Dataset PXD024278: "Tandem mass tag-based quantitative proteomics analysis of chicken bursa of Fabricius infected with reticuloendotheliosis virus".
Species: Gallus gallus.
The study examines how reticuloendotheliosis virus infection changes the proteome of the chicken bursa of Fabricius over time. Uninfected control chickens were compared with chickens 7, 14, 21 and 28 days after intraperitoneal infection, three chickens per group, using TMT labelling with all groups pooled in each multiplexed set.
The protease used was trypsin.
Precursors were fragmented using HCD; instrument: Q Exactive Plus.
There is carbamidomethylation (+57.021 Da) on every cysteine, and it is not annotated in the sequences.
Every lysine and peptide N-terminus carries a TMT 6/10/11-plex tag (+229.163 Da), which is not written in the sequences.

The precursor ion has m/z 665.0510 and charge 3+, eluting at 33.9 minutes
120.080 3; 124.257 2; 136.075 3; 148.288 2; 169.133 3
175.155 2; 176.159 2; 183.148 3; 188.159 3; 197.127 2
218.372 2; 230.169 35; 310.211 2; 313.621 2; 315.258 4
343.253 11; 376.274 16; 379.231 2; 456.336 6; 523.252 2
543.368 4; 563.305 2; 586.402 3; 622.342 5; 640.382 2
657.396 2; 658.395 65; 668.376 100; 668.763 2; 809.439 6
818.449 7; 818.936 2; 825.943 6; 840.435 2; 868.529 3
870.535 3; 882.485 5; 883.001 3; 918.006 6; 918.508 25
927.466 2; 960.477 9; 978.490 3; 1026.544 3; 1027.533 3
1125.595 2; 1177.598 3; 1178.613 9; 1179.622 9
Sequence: LLSDPLVVSPVMDK with a sodium ion in place of a proton (+21.982 Da) (unlocalised), 90%
Source protein: Glutathione hydrolase (GGT5, A0A8V1AD56) | Location: 280-293 | Measured neutral mass: 1992.131 Da
Fragment matches: 376.27 y1 | 840.44 y5 | 927.47 y6 | 1026.54 y7 | 563.31 y8²⁺ | 668.38 y10²⁺ | 825.94 y13²⁺ | 343.25 b1 | 456.34 b2 | 543.37 b3 | 658.40 b4 | 868.53 b6 | 640.38 b4-H2O | 315.26 a1 | 169.13 int. PV-CO | 197.13 int. PV | 310.21 int. PLV | 230.17 whole tag